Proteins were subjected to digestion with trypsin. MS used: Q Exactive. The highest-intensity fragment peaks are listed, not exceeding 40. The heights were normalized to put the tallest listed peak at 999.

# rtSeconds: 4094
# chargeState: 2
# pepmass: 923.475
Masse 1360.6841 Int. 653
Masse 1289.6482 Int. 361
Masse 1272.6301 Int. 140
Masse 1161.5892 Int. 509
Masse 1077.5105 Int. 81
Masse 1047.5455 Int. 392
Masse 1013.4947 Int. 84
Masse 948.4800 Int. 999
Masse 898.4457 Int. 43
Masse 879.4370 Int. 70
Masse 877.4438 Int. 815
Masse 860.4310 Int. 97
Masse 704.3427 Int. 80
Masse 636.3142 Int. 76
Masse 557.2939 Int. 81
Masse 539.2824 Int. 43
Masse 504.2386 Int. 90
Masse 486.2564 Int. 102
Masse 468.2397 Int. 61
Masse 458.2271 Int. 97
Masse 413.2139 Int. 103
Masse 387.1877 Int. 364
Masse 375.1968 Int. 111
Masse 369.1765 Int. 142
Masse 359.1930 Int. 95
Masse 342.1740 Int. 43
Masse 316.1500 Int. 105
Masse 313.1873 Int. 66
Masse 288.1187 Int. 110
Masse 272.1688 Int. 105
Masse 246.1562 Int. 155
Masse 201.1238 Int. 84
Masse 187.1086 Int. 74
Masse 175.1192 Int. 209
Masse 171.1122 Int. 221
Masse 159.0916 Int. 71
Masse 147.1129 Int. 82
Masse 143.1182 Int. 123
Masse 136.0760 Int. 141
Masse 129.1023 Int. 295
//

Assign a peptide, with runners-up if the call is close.
1. VATDVAQNVAPYLEEAR	99%

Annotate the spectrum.
136.0760 -> imm Y; 143.1182 -> a2; 171.1122 -> b2; 175.1192 -> y1; 246.1562 -> y2; 288.1187 -> int(ATD); 316.1500 -> int(TDV); 359.1930 -> a4; 369.1765 -> b4-H2O; 375.1968 -> y3; 387.1877 -> b4; 413.2139 -> int(VAQN); 486.2564 -> b5; 504.2386 -> y4; 539.2824 -> b6-H2O; 557.2939 -> b6; 877.4438 -> y7; 948.4800 -> y8; 1047.5455 -> y9; 1161.5892 -> y10; 1272.6301 -> y11-NH3; 1289.6482 -> y11; 1360.6841 -> y12